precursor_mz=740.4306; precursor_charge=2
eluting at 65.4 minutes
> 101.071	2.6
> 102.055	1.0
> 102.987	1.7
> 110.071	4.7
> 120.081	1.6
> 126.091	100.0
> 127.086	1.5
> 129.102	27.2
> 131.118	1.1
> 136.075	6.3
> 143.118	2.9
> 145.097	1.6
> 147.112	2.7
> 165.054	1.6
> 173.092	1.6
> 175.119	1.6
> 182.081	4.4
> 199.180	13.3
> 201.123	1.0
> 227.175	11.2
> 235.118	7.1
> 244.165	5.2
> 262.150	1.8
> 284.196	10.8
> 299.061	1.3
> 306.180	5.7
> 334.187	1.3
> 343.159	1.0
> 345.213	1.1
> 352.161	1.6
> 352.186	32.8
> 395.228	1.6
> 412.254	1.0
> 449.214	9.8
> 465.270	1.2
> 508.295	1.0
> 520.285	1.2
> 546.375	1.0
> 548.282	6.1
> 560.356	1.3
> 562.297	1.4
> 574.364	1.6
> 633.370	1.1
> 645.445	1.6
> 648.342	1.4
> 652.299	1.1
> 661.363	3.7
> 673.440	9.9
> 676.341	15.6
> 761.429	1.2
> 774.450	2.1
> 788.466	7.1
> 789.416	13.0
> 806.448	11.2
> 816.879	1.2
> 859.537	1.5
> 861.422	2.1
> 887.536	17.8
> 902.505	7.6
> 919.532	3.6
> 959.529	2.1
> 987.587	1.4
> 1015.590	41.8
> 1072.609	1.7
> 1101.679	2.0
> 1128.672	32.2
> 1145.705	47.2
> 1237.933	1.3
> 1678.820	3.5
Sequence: LILPHVDVQLK[Acetyl]Y - 99%
Chemical formula: C71H114N16O18
Precursor mass error: -2.1 ppm
Explained intensity: 66%
Neutral mass: 1478.847 Da
Peptide ends: one end was not made by the enzyme
Residues the ladder does not order: L3-H5
Fragment ions:
ion	m/z
imm(Q)	101.07
imm(H)	110.07
imm(K(ac)-NH3)	126.09
imm(Y)	136.08
imm(K(ac))	143.12
y1	182.08
a2	199.18
b2	227.18
PHV internal	334.19
DVQ internal	343.16
HVD internal	352.16
y2	352.19
QLK[Acetyl] internal	412.25
PHVD internal	449.21
y3	465.27
b9++	508.30
a5	546.38
PHVDV internal	548.28
y9-NH3++	562.30
b5	574.36
a6	645.45
b6	673.44
PHVDVQ internal	676.34
b7	788.47
y6-H2O	789.42
a8	859.54
b8	887.54
b9	1015.59
b10	1128.67

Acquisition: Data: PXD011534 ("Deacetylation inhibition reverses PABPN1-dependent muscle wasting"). Taxon: Mus musculus. Sample conditions: genotype: PABPN1 knockdown (shRNA); extract: acetyl-lysine peptide enrichment. Digestion of the proteins employed trypsin. Instrument of acquisition: Q Exactive.